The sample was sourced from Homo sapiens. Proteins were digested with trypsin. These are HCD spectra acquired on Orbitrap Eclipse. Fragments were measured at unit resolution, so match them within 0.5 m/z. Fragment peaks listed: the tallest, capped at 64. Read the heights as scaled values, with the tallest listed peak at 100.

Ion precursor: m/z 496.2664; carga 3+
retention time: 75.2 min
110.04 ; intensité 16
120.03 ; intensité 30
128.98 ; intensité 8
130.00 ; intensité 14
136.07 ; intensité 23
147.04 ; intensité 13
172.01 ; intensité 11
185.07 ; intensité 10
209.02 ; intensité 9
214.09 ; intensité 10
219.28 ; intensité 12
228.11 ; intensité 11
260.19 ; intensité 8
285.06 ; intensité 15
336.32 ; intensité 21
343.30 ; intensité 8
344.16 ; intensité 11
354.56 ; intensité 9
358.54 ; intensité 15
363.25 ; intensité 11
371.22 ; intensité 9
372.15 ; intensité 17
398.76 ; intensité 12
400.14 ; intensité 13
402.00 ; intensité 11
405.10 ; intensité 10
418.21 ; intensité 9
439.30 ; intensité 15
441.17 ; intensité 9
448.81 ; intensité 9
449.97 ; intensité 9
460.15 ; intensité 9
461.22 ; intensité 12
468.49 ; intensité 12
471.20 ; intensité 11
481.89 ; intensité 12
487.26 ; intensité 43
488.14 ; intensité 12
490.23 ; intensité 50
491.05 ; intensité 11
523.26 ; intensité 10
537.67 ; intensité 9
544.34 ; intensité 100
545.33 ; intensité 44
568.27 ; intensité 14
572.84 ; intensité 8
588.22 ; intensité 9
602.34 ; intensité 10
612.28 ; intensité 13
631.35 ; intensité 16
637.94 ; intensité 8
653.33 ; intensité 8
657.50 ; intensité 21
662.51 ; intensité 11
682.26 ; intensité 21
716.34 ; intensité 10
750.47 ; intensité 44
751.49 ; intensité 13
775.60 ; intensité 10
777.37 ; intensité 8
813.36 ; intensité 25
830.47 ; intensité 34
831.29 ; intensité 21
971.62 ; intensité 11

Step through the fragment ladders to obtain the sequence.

The neutral mass calculated from the precursor m/z 496.2664 and charge 3+ is 1485.777 Da.

The y ladder begins at 19.018 (water plus a proton) and is read from the C-terminus:
y1 147.04: +128.02 = K/Q
y2 260.19: +113.15 = L/I
y4 487.26: +227.07 = possibly A + R, or K/Q + V, or L/I + N
y5 544.34: +57.08 = G
y6 657.50: +113.16 = L/I
Remainder from the last y ion to MH+: 829.28 = unidentified residues

We read the b series from the N-terminus, starting from a proton (1.007):
b 400.14: +399.13 = unidentified residues
b 471.20: +71.06 = A
b 602.34: +131.14 = M
b 716.34: +114.00 = N
b 830.47: +114.13 = N

Sequence with mass gaps: (399.13 Da)AMNNLG(227.07 Da)L(K/Q). Leu and Ile weigh the same, so both are written L.

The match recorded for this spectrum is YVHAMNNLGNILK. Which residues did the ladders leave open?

399.13: YVH, 399.191 by calculation
227.07: NI, 227.127 by calculation
Total: 1485.776 Da calculated, 1485.777 Da from the precursor.

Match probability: 0.99
Explained peaks: [(110.04, "imm(H)"), (136.07, "imm(Y)"), (147.04, "y1"), (260.19, "y2"), (358.54, "b6 2+"), (372.15, "a3"), (400.14, "b3"), (471.20, "b4"), (487.26, "y4"), (488.14, "y4 isotope"), (490.23, "precursor-H2O 3+"), (544.34, "y5"), (545.33, "y5 isotope"), (602.34, "b5"), (653.33, "y12-H2O 2+"), (657.50, "y6"), (662.51, "y12 2+"), (716.34, "b6"), (830.47, "b7"), (831.29, "b7 isotope")]